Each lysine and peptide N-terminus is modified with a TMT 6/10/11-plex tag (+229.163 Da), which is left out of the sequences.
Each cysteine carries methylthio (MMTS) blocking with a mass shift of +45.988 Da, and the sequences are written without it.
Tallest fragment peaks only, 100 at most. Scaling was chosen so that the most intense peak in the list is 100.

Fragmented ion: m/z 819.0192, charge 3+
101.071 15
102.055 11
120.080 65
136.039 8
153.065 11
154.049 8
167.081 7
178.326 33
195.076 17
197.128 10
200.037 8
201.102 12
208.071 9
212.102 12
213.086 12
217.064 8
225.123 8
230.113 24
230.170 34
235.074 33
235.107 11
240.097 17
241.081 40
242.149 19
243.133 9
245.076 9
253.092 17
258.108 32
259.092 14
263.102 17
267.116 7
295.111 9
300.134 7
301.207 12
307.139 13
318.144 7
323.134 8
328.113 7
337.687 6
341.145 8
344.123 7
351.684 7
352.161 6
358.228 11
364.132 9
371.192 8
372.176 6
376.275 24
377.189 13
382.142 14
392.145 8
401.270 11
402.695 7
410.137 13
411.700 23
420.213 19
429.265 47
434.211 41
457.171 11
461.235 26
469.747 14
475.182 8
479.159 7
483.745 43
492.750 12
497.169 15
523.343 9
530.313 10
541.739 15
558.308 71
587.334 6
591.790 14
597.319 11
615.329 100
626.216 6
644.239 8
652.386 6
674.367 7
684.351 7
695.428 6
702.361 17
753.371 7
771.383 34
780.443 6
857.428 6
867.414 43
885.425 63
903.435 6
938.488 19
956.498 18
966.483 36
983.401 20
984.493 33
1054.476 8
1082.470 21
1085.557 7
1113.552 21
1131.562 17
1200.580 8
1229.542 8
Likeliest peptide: AGAEGSS(+79.97)NVFSMFDQTQIQE - 0.98
Modifications: phosphorylation on S7 | Molecular formula: C98[13C]4H157N25[15N]O40PS | Monoisotopic mass: 2454.0613 Da | Precursor error: -10.4 ppm | Bond coverage: 9 of 19 | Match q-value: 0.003 | Protein match: Myosin regulatory light chain 11 (Myl11, P97457) | Position in protein: 10-29 | Species: Mus musculus | Neutral mass: 2454.036 Da | Termini: one end was not made by the enzyme
Annotation: 101.071: immonium Q; 102.055: immonium E; 120.080: immonium F; 230.170: tag ion; 258.108: y2-H2O; 259.092: y2-NH3; 301.207: b1; 358.228: b2; 371.192: y3-H2O; 372.176: y3-NH3; 401.270: a3; 429.265: b3; 530.313: a4; 558.308: b4; 587.334: a5; 597.319: b5-H2O; 615.329: b5; 674.367: a6; 684.351: b6-H2O; 702.361: b6; 771.383: b7-H3PO4; 885.425: b8-H3PO4; 983.401: b8; 984.493: b9-H3PO4; 1054.476: a9; 1082.470: b9; 1131.562: b10-H3PO4; 1229.542: b10

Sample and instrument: The sample was sourced from Mus musculus. Recorded for this sample: strain: C57BL/6J; material: quadriceps muscle; extract: TiO2 phosphopeptide enrichment (acetyl-lysine flow-through); sex: male; mixed groups: young, aged, aged + Corylin, pooled reference. Enzyme used for proteolysis: trypsin. Data acquired on Orbitrap Fusion Lumos.